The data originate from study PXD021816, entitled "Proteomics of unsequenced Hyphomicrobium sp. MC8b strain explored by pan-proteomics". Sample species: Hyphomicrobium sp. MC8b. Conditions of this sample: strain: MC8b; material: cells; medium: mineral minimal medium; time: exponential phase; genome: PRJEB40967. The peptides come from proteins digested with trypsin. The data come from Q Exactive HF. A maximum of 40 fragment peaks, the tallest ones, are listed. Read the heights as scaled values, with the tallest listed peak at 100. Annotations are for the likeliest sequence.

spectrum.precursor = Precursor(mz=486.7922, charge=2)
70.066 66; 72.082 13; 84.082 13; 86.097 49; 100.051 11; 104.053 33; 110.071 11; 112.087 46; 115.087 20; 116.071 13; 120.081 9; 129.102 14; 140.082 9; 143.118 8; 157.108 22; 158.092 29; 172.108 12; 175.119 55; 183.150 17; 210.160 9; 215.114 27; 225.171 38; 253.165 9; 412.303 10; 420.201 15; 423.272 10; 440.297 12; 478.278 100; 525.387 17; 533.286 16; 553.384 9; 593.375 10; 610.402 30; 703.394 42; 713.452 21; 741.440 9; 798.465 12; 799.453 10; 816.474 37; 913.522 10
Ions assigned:
m/z 86.097: imm. L/I
m/z 104.053: imm. M
m/z 112.087: imm. R-NH3
m/z 157.108: y1-H2O
m/z 158.092: y1-NH3
m/z 175.119: y1
m/z 215.114: y2-NH3
m/z 253.165: b2-NH3
m/z 412.303: a4
m/z 420.201: y4
m/z 423.272: b4-NH3
m/z 440.297: b4
m/z 478.278: prec-NH3²⁺
m/z 525.387: a5
m/z 533.286: y5
m/z 553.384: b5
m/z 593.375: b6-NH3
m/z 610.402: b6
m/z 703.394: y7
m/z 713.452: a7
m/z 741.440: b7
m/z 798.465: b8
m/z 799.453: y8-NH3
m/z 816.474: y8
Peptide call: RLGIIGMGR
Estimated confidence: very high, 99%
Molecular formula: C41H77N15O10S | Calculated monoisotopic mass: 971.5699 Da | Mass error: -0.0 ppm | Intensity explained: 70% | Backbone bonds with an ion: 7 of 8 | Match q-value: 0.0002 | Residues whose order the peaks leave open: G3-I4